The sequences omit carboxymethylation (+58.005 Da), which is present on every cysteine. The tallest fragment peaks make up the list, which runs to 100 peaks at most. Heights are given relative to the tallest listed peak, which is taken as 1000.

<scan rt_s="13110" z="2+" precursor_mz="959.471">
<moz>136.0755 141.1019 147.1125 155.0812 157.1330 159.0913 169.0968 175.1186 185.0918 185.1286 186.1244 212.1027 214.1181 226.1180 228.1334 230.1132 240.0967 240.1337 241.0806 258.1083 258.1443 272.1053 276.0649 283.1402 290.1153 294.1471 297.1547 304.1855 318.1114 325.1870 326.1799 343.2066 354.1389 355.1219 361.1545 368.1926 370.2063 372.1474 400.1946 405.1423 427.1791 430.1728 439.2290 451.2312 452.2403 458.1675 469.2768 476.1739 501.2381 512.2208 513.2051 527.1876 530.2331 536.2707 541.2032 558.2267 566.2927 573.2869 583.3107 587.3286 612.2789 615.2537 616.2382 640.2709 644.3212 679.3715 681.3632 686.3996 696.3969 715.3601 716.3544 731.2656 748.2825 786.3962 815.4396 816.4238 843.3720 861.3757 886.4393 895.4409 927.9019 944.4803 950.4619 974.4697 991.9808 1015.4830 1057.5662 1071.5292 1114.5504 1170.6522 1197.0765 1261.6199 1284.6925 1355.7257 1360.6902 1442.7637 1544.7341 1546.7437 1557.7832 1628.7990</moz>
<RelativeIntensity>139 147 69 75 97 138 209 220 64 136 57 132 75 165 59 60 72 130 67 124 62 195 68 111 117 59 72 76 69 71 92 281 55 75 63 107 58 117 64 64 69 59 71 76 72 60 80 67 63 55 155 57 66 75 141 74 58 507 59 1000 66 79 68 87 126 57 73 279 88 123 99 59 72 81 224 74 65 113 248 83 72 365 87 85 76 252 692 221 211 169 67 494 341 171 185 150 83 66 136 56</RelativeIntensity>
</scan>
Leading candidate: ASMADSANILEEVPFPAR
Match confidence: 99%
PTMs: none
Formula: C83H132N22O28S
Calculated mass: 1916.9302 Da
Protein match: Membrane protein MLC1 (MLC1, U3EWQ0)
Position in protein: 176-193
Species: Callithrix jacchus
Precursor neutral mass: 1916.927 Da
Order taken from the database: A1-M3, P14-F15, P16-A17
Fragment assignments:
175.1186,y(1)
272.1053,b(3)-18
290.1153,b(3)
318.1114,internal MAD
326.1799,y(3)-17
343.2066,y(3)
361.1545,b(4)
405.1423,internal SMAD
458.1675,b(5)-18
476.1739,b(5)
587.3286,y(5)
616.2382,b(7)-18
686.3996,y(6)
731.2656,b(8)-17
748.2825,b(8)
815.4396,y(7)
843.3720,b(9)-18
861.3757,b(9)
944.4803,y(8)
950.4619,precursor-18^2
974.4697,b(10)
1057.5662,y(9)
1170.6522,y(10)
1284.6925,y(11)
1355.7257,y(12)
1442.7637,y(13)
1557.7832,y(14)
1628.7990,y(15)

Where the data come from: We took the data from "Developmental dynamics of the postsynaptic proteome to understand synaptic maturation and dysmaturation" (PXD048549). Species listed for the study: Callithrix jacchus and Mus musculus. The sample: health: normal; time: adult; extract: postsynaptic density fraction. Proteolytic enzyme: trypsin. Spectra were recorded on Q Exactive HF-X using HCD fragmentation.